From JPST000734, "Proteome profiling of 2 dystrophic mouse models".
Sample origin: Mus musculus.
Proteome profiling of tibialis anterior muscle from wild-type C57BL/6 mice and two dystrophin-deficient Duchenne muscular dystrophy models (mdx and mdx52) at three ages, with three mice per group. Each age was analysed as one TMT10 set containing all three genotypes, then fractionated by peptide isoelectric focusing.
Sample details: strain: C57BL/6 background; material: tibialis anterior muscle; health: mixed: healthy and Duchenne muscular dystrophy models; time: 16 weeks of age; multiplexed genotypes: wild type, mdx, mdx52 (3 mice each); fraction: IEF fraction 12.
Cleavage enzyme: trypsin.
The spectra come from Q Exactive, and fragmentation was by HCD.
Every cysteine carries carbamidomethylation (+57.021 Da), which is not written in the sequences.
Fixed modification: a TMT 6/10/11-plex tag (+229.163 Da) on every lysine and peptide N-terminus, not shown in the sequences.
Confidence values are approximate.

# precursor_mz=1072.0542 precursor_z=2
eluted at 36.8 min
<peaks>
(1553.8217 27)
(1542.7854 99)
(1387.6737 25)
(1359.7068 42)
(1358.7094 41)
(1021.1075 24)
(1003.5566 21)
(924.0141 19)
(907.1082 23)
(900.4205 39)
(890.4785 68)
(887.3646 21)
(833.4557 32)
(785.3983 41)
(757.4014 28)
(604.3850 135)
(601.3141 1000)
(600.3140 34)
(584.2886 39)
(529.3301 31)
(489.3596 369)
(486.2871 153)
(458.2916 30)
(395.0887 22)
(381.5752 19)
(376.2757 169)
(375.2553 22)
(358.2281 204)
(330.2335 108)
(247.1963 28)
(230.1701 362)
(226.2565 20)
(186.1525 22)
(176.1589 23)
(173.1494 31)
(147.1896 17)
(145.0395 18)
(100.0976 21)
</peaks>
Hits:
- QQDPSPGSNLGGGDDLK - 99%
Modified residues: only the fixed ones | Elemental formula: C84[13C]8H149N23[15N]2O33 | Monoisotopic mass: 2142.0959 Da | Error: -0.9 ppm | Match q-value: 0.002 | Taxon: Mus musculus | Residues the ladder does not order: P4-S5, P6-N9, G12-D14
Annotated peaks:
mz,ion
230.1701,whole tag
330.2335,a1
358.2281,b1
376.2757,y1
458.2916,a2
486.2871,b2
489.3596,y2
584.2886,b3-NH3
601.3141,b3
604.3850,y3
757.4014,a5
785.3983,b5
833.4557,y6
890.4785,y7
1003.5566,y8
1358.7094,y12
1359.7068,y12 isotope
1542.7854,y14